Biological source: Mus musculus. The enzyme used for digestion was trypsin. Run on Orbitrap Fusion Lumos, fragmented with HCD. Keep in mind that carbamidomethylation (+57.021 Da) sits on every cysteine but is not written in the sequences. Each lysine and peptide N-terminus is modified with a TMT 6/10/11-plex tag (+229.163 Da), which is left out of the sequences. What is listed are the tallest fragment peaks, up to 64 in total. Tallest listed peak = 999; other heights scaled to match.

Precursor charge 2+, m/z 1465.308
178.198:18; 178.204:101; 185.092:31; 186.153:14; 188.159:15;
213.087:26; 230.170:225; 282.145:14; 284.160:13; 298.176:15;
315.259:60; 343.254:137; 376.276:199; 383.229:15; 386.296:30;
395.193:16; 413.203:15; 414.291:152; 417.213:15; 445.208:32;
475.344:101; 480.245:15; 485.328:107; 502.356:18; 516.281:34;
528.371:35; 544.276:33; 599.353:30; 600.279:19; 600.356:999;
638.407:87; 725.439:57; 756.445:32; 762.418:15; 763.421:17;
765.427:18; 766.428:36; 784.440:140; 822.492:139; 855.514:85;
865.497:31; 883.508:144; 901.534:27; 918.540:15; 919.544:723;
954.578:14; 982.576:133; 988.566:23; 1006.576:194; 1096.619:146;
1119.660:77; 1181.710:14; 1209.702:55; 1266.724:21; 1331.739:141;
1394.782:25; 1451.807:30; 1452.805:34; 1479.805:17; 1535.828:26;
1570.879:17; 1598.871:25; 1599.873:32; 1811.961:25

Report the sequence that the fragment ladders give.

Precursor record: m/z 1465.308 | charge 2+ | neutral mass 2928.601 Da.

y series | from C-terminus | start H2O + H+ (19.018):
y1 376.276: +357.258 = K(+229.16)
y2 475.344: +99.068 = V
y3 638.407: +163.063 = Y
y4 725.439: +87.032 = S
y5 822.492: +97.053 = P
y6 919.544: +97.052 = P
y7 1006.576: +87.032 = S
y8 1119.660: +113.084 = L/I
y10 1331.739: +212.079 = a gap that fits D + P (order open)
y12 1535.828: +204.089 = a gap that fits F + G (order open)
MH+ minus the last y ion: 1393.78 = a gap of unknown composition

The b series is read from the N-terminus and starts from a proton (1.007):
b1 343.254: +342.247 = L/I with the terminal +229.16
b2 414.291: +71.037 = A
b3 485.328: +71.037 = A
b4 600.356: +115.028 = D
b6 784.440: +184.084 = a gap that fits P + S (order open)
b7 883.508: +99.068 = V
b8 982.576: +99.068 = V
b9 1096.619: +114.043 = N
b10 1209.702: +113.083 = L/I
b11 1266.724: +57.022 = G
b12 1394.782: +128.058 = Q
b13 1451.807: +57.025 = G
b14 1598.871: +147.064 = F

These steps get as far as LAAD(184.084 Da)VVNLGQGF(212.079 Da)LSPPSYVK, leaving the gaps open. L = Leu or Ile.

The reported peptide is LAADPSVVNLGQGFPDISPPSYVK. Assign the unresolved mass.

184.084: PS, 184.085 by calculation
212.079: PD, 212.080 by calculation
Whole peptide: calculated 2928.600 Da, measured 2928.601.

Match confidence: 0.99
Labelled peaks: b4 600.356, y6 919.544, tag ion 230.170, y1 376.276, y7 1006.576, b2 414.291, b9 1096.619, b7 883.508, y10 1331.739, b6 784.440, y5 822.492, b1 343.254, b8 982.576, b3 485.328, y2 475.344, y3 638.407, a7 855.514, y8 1119.660, a1 315.259, y4 725.439, b10 1209.702, b6-H2O 766.428, b13 isotope 1452.805, internal PPSYV 544.276, a6 756.445, b14 isotope 1599.873, internal PPSY 445.208, b7-H2O 865.497, internal PS 185.092, a2 386.296, b13 1451.807, y6-H2O 901.534, y12 1535.828, internal DP 213.087, b12 1394.782, b14 1598.871, y7-H2O 988.566, b11 1266.724, a14 1570.879, internal ISP 298.176, internal PDIS 413.203, internal PSVV 383.229, a8 954.578, internal SPP 282.145, a10 1181.710, internal PSV 284.160